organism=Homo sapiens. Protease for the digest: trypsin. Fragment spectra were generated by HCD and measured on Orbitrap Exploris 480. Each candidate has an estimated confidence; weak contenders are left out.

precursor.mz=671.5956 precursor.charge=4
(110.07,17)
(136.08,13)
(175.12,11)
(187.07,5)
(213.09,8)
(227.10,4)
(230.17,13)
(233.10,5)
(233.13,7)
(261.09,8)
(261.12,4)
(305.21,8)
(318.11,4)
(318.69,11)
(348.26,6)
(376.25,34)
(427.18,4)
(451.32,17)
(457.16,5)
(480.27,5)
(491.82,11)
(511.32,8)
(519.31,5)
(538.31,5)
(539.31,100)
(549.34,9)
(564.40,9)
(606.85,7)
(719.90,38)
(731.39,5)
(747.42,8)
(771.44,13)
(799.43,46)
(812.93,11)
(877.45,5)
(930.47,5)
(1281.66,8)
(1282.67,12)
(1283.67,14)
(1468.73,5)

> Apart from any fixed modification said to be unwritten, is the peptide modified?
Yes, record a TMTpro tag on the N-terminus and a TMTpro tag on K16.

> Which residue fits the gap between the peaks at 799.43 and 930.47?
The interval measures 131.04 and matches methionine (M), residue mass 131.04.

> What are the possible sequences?
1) [TMTpro]-AYPYMEGEPEDDVYLK[TMTpro]R - 99%

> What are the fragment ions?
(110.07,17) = unknown
(136.08,13) = Y immonium
(175.12,11) = y1
(187.07,5) = EG internal
(213.09,8) = unknown
(227.10,4) = EP internal
(230.17,13) = unknown
(233.10,5) = ME-CO internal
(233.13,7) = YP-CO internal
(261.09,8) = ME internal
(261.12,4) = YP internal
(305.21,8) = whole tag
(318.11,4) = MEG internal
(318.69,11) = unknown
(348.26,6) = a1
(376.25,34) = b1
(427.18,4) = unknown
(451.32,17) = unknown
(457.16,5) = PEDD internal
(480.27,5) = y9^3
(491.82,11) = y5^2
(511.32,8) = a2
(519.31,5) = unknown
(538.31,5) = unknown
(539.31,100) = b2
(549.34,9) = y6^2
(564.40,9) = unknown
(606.85,7) = y7^2
(719.90,38) = y9^2
(731.39,5) = unknown
(747.42,8) = unknown
(771.44,13) = a4
(799.43,46) = b4
(812.93,11) = y11^2
(877.45,5) = y12^2
(930.47,5) = b5
(1281.66,8) = unknown
(1282.67,12) = unknown
(1283.67,14) = unknown
(1468.73,5) = unknown